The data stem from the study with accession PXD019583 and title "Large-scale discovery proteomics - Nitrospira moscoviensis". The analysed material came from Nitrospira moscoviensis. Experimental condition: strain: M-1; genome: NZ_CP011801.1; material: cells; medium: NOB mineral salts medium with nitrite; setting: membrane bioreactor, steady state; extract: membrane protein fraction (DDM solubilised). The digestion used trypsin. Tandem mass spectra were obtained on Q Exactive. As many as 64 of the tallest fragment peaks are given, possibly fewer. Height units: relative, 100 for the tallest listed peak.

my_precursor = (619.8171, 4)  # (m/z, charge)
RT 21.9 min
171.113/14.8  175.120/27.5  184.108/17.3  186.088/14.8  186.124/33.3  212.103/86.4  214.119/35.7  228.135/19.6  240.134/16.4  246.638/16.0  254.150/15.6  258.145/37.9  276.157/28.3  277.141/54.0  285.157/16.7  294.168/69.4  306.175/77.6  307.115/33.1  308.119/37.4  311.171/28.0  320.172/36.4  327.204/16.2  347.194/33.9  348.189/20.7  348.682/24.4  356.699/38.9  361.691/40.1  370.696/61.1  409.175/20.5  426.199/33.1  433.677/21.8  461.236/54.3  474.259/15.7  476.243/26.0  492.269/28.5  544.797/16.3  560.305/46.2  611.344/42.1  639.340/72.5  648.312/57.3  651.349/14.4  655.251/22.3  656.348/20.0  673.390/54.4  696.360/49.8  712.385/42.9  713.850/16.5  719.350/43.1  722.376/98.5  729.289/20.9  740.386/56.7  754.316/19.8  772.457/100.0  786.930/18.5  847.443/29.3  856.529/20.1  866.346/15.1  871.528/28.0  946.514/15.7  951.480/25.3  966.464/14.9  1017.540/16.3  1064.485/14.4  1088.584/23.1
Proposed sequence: HRPTFTPNVDMGDHVVIVNAEK (prob. 0.99)
Modifications: none
Elemental formula: C108H170N32O33S
Calculated mass: 2475.2329 Da
Precursor mass error: +2.6 ppm
Matched intensity: 63%
From protein: Large ribosomal subunit protein uL13 (rplM, A0A0K2GC42)
Measured neutral mass: 2475.239 Da
Residues the ladder does not order: H1-R2, P3-T4, P7-N8, D10-H14, E21-K22
Ions assigned: 276.157: y2, 347.194: y3, 461.236: y4, 560.305: y5, 673.390: y6, 772.457: y7, 871.528: y8, 713.850: y13++, 294.168: b2, 492.269: b4, 246.638: b4++, 639.340: b5, 320.172: b5++, 740.386: b6, 370.696: b6++, 951.480: b8, 476.243: b8++, 258.145: y2-H2O, 277.141: b2-NH3, 474.259: b4-H2O, 311.171: b5-H2O++, 722.376: b6-H2O, 361.691: b6-H2O++, 611.344: a5, 712.385: a6, 184.108: internal-PN-CO, 186.088: internal-NA, 186.124: internal-NV-CO, 212.103: internal-PN, 214.119: internal-NV, 285.157: internal-VNA, 327.204: internal-IVN, 426.199: internal-PNVD